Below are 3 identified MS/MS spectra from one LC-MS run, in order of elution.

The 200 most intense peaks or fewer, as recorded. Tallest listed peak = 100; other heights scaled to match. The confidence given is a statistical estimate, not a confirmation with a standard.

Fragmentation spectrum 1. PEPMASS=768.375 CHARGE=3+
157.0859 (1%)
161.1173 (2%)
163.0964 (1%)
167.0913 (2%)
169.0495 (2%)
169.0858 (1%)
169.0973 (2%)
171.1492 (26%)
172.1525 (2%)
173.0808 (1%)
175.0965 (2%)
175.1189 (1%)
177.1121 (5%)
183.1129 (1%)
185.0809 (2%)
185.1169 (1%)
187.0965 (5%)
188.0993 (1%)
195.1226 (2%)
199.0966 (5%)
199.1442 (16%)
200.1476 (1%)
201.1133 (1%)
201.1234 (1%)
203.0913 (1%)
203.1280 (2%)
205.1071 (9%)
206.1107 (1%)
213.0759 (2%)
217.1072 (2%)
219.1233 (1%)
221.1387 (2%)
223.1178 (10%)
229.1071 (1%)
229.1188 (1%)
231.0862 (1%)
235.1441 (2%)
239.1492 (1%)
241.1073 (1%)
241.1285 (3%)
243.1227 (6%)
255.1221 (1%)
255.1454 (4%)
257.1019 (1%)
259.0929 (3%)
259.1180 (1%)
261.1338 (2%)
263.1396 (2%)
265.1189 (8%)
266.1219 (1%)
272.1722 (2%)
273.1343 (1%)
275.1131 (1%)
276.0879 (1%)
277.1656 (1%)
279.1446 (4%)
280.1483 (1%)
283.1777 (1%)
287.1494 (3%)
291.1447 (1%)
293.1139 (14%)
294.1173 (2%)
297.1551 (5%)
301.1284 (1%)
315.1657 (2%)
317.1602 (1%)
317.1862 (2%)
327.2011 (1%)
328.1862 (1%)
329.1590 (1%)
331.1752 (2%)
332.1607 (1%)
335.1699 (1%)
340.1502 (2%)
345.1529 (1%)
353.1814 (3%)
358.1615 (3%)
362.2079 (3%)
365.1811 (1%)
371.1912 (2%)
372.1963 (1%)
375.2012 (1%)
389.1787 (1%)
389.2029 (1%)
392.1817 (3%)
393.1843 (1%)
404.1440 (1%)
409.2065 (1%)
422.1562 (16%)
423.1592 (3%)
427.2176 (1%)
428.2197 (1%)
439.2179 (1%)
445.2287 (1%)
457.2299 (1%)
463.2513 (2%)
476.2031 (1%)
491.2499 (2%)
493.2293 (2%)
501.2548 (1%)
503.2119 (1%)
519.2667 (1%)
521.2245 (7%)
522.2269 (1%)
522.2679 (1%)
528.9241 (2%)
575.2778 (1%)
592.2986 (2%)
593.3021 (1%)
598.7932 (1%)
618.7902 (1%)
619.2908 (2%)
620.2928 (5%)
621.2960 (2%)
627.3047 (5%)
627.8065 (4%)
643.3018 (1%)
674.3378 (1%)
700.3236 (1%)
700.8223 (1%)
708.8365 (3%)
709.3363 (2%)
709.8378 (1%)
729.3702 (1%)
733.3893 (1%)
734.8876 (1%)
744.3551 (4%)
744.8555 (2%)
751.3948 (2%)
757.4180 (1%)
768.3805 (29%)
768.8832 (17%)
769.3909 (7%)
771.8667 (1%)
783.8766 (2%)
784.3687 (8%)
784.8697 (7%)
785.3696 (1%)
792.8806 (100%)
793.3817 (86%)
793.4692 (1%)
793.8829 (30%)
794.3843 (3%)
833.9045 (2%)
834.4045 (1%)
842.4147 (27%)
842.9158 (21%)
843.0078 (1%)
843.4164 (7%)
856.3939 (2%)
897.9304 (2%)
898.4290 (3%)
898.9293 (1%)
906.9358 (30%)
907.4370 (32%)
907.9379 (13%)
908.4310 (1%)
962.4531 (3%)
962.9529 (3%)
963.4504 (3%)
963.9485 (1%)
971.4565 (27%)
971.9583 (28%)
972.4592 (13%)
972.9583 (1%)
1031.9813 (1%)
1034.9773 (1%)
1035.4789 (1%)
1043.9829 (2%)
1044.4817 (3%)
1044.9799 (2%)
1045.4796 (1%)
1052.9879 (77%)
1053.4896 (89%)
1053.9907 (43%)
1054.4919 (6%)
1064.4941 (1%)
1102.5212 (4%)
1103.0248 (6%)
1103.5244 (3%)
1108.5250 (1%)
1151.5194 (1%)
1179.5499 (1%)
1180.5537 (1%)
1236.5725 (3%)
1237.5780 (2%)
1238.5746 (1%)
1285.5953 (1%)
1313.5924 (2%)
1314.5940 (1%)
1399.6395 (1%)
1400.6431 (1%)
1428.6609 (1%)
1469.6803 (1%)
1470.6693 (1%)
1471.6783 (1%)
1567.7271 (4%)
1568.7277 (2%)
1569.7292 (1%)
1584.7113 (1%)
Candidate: VVYEEVPAYGPSRGYNSYPR - 0.99
Calculated monoisotopic mass: 2302.1018 Da | Bond coverage: 14 of 19 | Organism: Drosophila melanogaster
Fragment annotation:
int(PA) 169.10
a2 171.15
a2 isotope 172.15
y1 175.12
b2 199.14
b2 isotope 200.15
int(EV-CO) 201.12
int(EV) 229.12
int(VY-CO) 235.14
y2-NH3 255.15
int(EE) 259.09
int(VY) 263.14
int(YE-CO) 265.12
int(YE-CO) isotope 266.12
y2 272.17
int(YE) 293.11
int(YE) isotope 294.12
int(PAY) 332.16
int(EEV-H2O) 340.15
int(EEV) 358.16
b3 362.21
int(PAYG) 389.18
int(VYE) 392.18
int(VYE) isotope 393.18
int(YEE-H2O) 404.14
int(YEE) 422.16
int(YEE) isotope 423.16
a4 463.25
b4 491.25
int(VYEE) 521.22
int(VYEE) isotope 522.23
y4 522.27
a5 592.30
a5 isotope 593.30
y10++ 598.79
y11-NH3++ 618.79
b5 620.29
b5 isotope 621.30
y11++ 627.30
y11++ isotope 627.81
y12-NH3++ 700.32
y12-NH3++ isotope 700.82
y12++ 708.84
y12++ isotope 709.34
y12++ 2nd isotope 709.84
y13++ 744.36
y13++ isotope 744.86
y14-H2O++ 783.88
y14-NH3++ 784.37
y14-NH3++ isotope 784.87
y14-NH3++ 2nd isotope 785.37
y14++ 792.88
y14++ isotope 793.38
y14++ 2nd isotope 793.88
y14++ 3rd isotope 794.38
y15-NH3++ 833.90
y15-NH3++ isotope 834.40
y15++ 842.41
y15++ isotope 842.92
y15++ 2nd isotope 843.42
y7 856.39
y16-H2O++ 897.93
y16-NH3++ 898.43
y16-NH3++ isotope 898.93
y16++ 906.94
y16++ isotope 907.44
y16++ 2nd isotope 907.94
y17-H2O++ 962.45
y17-H2O++ isotope 962.95
y17-H2O++ 2nd isotope 963.45
y17-H2O++ 3rd isotope 963.95
y17++ 971.46
y17++ isotope 971.96
y17++ 2nd isotope 972.46
y17++ 3rd isotope 972.96
y18-H2O++ 1043.98
y18-NH3++ 1044.48
y18-NH3++ isotope 1044.98
y18-NH3++ 2nd isotope 1045.48
y18++ 1052.99
y18++ isotope 1053.49
y18++ 2nd isotope 1053.99
y18++ 3rd isotope 1054.49
y19++ 1102.52
y19++ isotope 1103.02
y19++ 2nd isotope 1103.52
y10-NH3 1179.55
y10-NH3 isotope 1180.55
y11-NH3 1236.57
y11-NH3 isotope 1237.58
y11-NH3 2nd isotope 1238.57
y12-NH3 1399.64
y12-NH3 isotope 1400.64
y13-H2O 1469.68
y13-NH3 1470.67
y13-NH3 isotope 1471.68
y14-NH3 1567.73
y14-NH3 isotope 1568.73
y14-NH3 2nd isotope 1569.73

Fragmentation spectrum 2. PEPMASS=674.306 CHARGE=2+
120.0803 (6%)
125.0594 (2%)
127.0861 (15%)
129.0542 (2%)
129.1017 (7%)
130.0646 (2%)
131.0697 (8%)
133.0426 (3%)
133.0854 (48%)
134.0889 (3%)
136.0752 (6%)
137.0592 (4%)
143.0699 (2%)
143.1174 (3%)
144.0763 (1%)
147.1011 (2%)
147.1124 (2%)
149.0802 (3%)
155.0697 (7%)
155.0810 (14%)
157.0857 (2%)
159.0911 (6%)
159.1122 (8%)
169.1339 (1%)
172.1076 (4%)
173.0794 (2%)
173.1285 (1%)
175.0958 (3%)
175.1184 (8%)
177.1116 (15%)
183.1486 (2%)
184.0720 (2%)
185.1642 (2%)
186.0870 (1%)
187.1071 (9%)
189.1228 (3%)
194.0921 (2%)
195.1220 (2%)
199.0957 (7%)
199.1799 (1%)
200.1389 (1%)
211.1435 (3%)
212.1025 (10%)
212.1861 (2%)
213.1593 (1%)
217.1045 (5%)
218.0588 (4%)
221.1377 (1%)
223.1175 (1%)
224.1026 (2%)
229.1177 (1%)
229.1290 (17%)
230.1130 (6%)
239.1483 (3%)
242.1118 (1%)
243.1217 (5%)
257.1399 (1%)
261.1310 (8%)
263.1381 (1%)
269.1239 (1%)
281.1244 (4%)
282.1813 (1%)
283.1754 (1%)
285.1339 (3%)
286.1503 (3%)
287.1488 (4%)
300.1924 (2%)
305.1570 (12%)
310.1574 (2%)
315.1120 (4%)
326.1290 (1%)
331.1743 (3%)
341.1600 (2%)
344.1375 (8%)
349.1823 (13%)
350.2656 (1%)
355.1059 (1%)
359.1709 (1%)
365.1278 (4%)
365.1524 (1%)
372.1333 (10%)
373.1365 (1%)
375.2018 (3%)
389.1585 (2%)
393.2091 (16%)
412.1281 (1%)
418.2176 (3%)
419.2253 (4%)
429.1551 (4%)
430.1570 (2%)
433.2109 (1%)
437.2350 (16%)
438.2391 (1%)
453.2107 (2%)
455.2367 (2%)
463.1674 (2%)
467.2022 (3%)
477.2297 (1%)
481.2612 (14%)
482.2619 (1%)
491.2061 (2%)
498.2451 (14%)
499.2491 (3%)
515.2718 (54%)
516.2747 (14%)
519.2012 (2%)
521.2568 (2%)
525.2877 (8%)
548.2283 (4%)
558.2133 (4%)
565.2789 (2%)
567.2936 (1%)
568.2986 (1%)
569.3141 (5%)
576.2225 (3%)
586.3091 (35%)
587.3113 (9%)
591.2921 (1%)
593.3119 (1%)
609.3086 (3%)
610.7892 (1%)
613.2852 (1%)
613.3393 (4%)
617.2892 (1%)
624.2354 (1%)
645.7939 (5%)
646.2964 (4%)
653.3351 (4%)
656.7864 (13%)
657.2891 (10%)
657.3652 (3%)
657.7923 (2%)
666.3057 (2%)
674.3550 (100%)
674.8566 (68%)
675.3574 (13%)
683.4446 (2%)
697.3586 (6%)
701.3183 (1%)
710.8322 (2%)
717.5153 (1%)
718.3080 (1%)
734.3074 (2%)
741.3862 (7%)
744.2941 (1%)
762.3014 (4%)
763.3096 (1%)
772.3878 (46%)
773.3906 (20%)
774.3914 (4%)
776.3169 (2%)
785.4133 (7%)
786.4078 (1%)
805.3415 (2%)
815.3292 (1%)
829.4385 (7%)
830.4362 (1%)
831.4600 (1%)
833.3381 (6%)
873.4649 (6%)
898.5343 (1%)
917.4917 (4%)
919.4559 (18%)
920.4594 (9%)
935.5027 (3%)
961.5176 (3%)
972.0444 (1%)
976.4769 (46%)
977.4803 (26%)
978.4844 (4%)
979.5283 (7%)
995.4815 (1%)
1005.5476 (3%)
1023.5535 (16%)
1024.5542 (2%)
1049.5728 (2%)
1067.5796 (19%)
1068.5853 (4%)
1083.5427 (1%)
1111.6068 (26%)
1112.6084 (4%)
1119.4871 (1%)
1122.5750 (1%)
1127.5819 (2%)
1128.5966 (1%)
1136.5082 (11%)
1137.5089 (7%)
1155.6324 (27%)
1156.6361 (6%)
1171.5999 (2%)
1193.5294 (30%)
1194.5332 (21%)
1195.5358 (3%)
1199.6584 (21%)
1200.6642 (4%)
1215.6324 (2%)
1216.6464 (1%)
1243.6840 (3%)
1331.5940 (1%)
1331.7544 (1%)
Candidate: GPGC[+57.0215]GFWAPGWR - 0.99
Calculated monoisotopic mass: 1346.5979 Da | Bond coverage: 10 of 11 | Organism: Drosophila melanogaster
Fragment annotation:
F immonium 120.08
a2 127.09
C(cam) immonium 133.04
b2 155.08
W immonium 159.09
y1 175.12
b3-H2O 194.09
b3 212.10
int(PGC[+57.0215]) 315.11
int(PGW) 341.16
a4 344.14
int(C[+57.0215]GF) 365.13
b4 372.13
b4 isotope 373.14
y3 418.22
b5 429.16
b5 isotope 430.16
y4-NH3 498.25
y4-NH3 isotope 499.25
y4 515.27
y4 isotope 516.27
int(PGC[+57.0215]GF) 519.20
a6 548.23
b6-H2O 558.21
b6 576.22
y5 586.31
y5 isotope 587.31
y11++ 645.79
y11++ isotope 646.30
a7 734.31
b7-H2O 744.29
b7 762.30
b7 isotope 763.31
y6 772.39
y6 isotope 773.39
y6 2nd isotope 774.39
a8 805.34
b8-H2O 815.33
b8 833.34
y7 919.46
y7 isotope 920.46
y8 976.48
y8 isotope 977.48
y8 2nd isotope 978.48
y9-NH3 1119.49
y9 1136.51
y9 isotope 1137.51
y10 1193.53
y10 isotope 1194.53
y10 2nd isotope 1195.54

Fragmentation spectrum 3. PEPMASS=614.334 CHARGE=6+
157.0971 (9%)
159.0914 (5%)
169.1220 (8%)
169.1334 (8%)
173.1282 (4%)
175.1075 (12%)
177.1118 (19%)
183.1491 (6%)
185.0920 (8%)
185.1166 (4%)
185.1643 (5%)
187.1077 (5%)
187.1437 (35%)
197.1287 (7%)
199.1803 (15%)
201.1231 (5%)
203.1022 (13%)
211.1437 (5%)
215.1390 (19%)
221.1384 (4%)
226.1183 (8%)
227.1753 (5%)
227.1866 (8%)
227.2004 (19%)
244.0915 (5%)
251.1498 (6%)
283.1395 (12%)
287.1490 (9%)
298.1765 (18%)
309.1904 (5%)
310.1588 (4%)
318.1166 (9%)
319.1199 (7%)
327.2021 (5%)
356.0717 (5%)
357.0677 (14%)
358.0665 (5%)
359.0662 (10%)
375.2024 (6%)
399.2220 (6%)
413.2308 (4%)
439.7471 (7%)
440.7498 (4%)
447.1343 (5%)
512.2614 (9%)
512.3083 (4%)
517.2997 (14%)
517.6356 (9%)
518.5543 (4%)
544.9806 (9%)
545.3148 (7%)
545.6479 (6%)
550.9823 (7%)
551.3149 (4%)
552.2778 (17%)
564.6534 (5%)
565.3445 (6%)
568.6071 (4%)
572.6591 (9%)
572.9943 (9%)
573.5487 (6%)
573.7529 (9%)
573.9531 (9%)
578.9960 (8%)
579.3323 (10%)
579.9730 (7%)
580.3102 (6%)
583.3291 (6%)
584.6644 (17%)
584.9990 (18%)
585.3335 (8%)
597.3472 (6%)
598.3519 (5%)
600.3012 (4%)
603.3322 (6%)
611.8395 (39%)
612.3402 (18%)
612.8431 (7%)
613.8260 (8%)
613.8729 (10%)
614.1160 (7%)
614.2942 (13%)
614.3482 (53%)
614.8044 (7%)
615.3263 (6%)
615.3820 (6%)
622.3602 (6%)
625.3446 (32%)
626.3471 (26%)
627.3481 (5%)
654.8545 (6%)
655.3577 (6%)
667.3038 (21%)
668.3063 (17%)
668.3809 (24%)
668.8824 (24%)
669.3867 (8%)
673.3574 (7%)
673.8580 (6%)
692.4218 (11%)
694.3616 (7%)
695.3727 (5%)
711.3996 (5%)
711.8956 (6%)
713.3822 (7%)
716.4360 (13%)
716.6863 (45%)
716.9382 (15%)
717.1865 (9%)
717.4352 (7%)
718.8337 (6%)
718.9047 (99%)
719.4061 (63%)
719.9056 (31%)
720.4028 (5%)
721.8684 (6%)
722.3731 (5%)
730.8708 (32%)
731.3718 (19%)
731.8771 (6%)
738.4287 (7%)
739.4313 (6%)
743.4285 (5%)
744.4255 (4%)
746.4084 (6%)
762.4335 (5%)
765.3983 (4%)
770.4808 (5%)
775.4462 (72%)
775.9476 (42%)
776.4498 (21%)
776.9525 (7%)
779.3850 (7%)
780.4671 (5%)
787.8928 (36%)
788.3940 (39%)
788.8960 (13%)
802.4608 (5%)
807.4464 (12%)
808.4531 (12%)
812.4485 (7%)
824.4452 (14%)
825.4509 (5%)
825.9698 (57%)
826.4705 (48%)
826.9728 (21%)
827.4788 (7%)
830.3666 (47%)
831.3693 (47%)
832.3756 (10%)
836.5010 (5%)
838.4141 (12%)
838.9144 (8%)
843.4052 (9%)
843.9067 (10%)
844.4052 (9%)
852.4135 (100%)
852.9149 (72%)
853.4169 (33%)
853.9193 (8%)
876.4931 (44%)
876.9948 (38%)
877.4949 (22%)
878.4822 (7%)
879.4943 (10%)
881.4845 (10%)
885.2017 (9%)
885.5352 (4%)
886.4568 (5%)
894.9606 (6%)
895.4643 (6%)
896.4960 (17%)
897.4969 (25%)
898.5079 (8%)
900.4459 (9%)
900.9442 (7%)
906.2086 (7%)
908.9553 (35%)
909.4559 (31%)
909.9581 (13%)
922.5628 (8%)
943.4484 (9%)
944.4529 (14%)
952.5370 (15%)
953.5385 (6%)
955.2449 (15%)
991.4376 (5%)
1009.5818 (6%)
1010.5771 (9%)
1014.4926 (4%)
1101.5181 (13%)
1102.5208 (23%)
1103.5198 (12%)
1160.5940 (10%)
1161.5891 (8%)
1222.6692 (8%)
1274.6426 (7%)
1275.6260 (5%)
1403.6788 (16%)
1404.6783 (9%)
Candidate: GDKPTTIVREFTDNELITTLTIGNVKC[+57.0215]VRVYK - 0.99
Calculated monoisotopic mass: 3679.9607 Da | Bond coverage: 18 of 31 | Organism: Drosophila melanogaster
Fragment annotation:
int(TT-CO) 175.11
int(TT-H2O) 185.09
int(TI-CO) 187.14
int(TI-H2O) 197.13
int(LI-CO) 199.18
int(TT) 203.10
int(TI) 215.14
int(LI) 227.18
int(NE) 244.09
b3-H2O 283.14
int(KPT-H2O) 309.19
int(KPT) 327.20
int(PTTIV) 512.31
y13+++ 517.30
y13+++ isotope 517.64
y14+++ 550.98
y14+++ isotope 551.31
y4 565.34
b15+++ 568.61
y9++ 583.33
y15+++ 584.66
y15+++ isotope 585.00
y15+++ 2nd isotope 585.33
b6 600.30
y10++ 611.84
y10++ isotope 612.34
y10++ 2nd isotope 612.84
y16+++ 622.36
y11++ 668.38
y11++ isotope 668.88
y11++ 2nd isotope 669.39
b12++ 673.36
b12++ isotope 673.86
b7 713.38
y12++ 718.90
y12++ isotope 719.41
y12++ 2nd isotope 719.91
y12++ 3rd isotope 720.40
b13-H2O++ 721.87
b13-H2O++ isotope 722.37
b13++ 730.87
b13++ isotope 731.37
b13++ 2nd isotope 731.88
y13++ 775.45
y13++ isotope 775.95
y13++ 2nd isotope 776.45
y13++ 3rd isotope 776.95
b14-NH3++ 779.39
b14++ 787.89
b14++ isotope 788.39
b14++ 2nd isotope 788.90
b8 812.45
y6 824.45
y6 isotope 825.45
y14++ 825.97
y14++ isotope 826.47
y14++ 2nd isotope 826.97
y14++ 3rd isotope 827.48
b15-H2O++ 843.41
b15-H2O++ isotope 843.91
b15-H2O++ 2nd isotope 844.41
b15++ 852.41
b15++ isotope 852.91
b15++ 2nd isotope 853.42
b15++ 3rd isotope 853.92
y15++ 876.49
y15++ isotope 876.99
y15++ 2nd isotope 877.49
b16-NH3++ 900.45
b16-NH3++ isotope 900.94
b16++ 908.96
b16++ isotope 909.46
b16++ 2nd isotope 909.96
y7 952.54
y7 isotope 953.54
y10 1222.67
Likely also present: IHFNIISAIYDYNQK, charge 3, m/z 613.65; its peaks: b2 251.15, b4 512.26, y4 552.28, b5 625.34, y5 667.30, b6 738.43, y6 830.37, b8 896.50, y7 943.45, b9 1009.58, y8 1014.49, y9 1101.52

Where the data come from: Organism: Drosophila melanogaster. Sample details: material: ovary; extract: streptavidin-enriched biotinylated peptides. The peptides come from proteins digested with trypsin. MS/MS on Orbitrap Eclipse, fragmentation by HCD.